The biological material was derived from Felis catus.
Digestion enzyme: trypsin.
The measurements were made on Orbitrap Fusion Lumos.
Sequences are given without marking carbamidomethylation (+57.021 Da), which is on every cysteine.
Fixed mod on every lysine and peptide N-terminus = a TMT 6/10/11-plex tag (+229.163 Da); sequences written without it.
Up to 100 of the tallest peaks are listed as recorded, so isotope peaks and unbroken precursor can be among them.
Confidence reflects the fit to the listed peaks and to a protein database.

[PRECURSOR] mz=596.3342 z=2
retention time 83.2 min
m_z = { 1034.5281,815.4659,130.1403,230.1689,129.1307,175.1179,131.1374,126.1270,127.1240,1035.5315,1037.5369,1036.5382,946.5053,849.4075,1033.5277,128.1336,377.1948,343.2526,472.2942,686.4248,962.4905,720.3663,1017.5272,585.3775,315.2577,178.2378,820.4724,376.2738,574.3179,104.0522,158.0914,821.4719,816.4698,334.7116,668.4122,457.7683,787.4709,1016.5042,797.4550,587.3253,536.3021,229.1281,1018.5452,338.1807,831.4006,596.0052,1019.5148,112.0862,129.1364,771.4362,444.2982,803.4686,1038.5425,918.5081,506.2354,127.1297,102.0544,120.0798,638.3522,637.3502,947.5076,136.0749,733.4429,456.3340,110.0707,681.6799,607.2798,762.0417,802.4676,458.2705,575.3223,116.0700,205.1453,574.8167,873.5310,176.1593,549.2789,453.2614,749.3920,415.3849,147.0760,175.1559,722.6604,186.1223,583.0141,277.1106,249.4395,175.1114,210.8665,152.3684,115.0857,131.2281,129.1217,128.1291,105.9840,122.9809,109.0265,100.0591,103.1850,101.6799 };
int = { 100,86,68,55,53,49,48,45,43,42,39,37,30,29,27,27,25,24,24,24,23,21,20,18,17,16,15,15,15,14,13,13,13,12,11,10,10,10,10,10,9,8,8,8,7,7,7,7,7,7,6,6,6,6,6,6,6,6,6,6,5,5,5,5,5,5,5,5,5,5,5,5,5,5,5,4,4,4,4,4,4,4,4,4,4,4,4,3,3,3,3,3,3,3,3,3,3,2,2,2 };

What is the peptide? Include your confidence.
LELTEMAR
ID confidence: very strong, 99%
Not ruled out: none in contention

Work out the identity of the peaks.
imm. E at 102.0544, imm. M at 104.0522, imm. R-NH3 at 112.0862, tag reporter at 126.1270, tag reporter at 127.1240, tag reporter at 127.1297, tag reporter at 128.1291, tag reporter at 128.1336, tag reporter at 129.1307, tag reporter at 129.1364, tag reporter at 130.1403, tag reporter at 131.1374, y1-NH3 at 158.0914, y1 at 175.1179, y2-NH3 at 229.1281, tag ion at 230.1689, a1 at 315.2577, b1 at 343.2526, y3 at 377.1948, a2 at 444.2982, b2 at 472.2942, y4 at 506.2354, b3 at 585.3775, precursor-H2O++ at 587.3253, y5 at 607.2798, b4-H2O at 668.4122, b4 at 686.4248, y6 at 720.3663, a5 at 787.4709, b5-H2O at 797.4550, b5 at 815.4659, b5 iso1 at 816.4698, y7-H2O at 831.4006, y7 at 849.4075, a6 at 918.5081, b6 at 946.5053, b6 iso1 at 947.5076

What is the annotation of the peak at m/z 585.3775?
m/z: 585.3775 | Ion: b3 | Description: the first 3 residues (LEL), charge 1+

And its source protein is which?
Calbindin (CALB1, A0ABI7YP69), residues 172 to 179.